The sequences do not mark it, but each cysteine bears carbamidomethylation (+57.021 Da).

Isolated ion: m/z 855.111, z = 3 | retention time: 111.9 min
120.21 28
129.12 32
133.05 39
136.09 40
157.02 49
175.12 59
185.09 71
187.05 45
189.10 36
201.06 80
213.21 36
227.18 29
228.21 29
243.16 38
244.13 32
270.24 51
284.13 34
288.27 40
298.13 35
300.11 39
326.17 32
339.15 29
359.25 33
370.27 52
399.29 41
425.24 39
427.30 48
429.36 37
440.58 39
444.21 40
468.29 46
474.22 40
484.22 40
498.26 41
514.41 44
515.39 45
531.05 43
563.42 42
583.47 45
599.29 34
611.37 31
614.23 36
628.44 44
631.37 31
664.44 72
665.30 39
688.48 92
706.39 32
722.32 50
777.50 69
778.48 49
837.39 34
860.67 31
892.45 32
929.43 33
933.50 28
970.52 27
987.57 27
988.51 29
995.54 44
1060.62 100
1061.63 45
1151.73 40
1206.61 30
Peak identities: 1060.62 (y(10)+), 664.44 (y(6)+), 777.50 (y(7)+), 175.12 (y(1)+), 1061.63 (y(10)+ isotope), 563.42 (y(5)+), 665.30 (y(6)+ isotope), 129.12 (b(2)+), 120.21 (Imm-F), 933.50 (y(17)++), 970.52 (a(10)+)
Proposed peptide: GAAEAELGWIATAFDPSVLTIGFAR
Est. probability: 0.90
Also possible: none found
Modifications: none
Explained intensity: 20%
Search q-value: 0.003
Protein: glycogen phosphorylase (MSMEG_4915, A0R1Y2)
Precursor neutral mass: 2562.311 Da
Order not fixed by the main ion series: G1-A2, A3-G8, W9-D15, P16-V18, I21-A24

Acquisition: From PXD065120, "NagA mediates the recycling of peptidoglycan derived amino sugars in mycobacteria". Sample species: Mycolicibacterium smegmatis. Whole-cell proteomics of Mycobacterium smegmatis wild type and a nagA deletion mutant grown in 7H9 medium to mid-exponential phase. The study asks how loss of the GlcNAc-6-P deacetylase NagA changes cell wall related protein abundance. Recorded for this sample: material: whole cells; medium: Middlebrook 7H9; time: mid-exponential phase (OD600 0.8); genotype: wild type. Digestion: trypsin. Instrument used: Orbitrap Fusion. Fragments were measured at unit resolution, so match them within 0.5 m/z.